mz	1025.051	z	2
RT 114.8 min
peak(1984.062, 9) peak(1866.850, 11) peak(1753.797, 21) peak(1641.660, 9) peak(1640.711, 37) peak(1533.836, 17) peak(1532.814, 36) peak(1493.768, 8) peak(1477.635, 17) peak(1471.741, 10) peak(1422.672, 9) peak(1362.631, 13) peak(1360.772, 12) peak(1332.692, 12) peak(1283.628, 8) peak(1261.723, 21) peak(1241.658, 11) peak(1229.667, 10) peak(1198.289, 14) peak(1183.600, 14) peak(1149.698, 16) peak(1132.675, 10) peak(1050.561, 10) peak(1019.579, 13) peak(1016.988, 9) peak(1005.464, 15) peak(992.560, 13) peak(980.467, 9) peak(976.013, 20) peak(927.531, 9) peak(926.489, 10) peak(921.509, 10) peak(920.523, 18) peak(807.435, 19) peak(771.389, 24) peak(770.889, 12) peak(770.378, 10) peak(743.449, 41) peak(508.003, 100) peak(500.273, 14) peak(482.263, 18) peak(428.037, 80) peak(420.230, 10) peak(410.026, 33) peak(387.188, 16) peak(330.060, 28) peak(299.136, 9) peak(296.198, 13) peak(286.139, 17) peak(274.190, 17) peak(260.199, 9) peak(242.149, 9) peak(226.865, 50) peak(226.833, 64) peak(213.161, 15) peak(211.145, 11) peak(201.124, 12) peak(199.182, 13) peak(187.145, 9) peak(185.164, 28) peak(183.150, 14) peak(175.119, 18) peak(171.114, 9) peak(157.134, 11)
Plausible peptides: {"AASSSIGDVELVIFVVEGTR": "highly likely"}
Mods: none | Chemical formula: C90H149N23O31 | Explained intensity: 14% | Protein's organism: Escherichia coli | Order not fixed by the main ion series: A1-I6, G7-D8, F14-T19
Assignments: 175.12 -> y1, 807.44 -> y7, 920.52 -> y8, 1019.58 -> y9, 1132.68 -> y10, 1261.72 -> y11, 1360.77 -> y12, 1532.81 -> y14, 299.14 -> b4-18, 770.38 -> b9-18

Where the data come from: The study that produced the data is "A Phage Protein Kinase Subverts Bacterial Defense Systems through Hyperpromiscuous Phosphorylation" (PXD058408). Taxon: Escherichia coli. Experimental condition: material: cells. Peptides were generated by digestion with trypsin. Frag. method: HCD.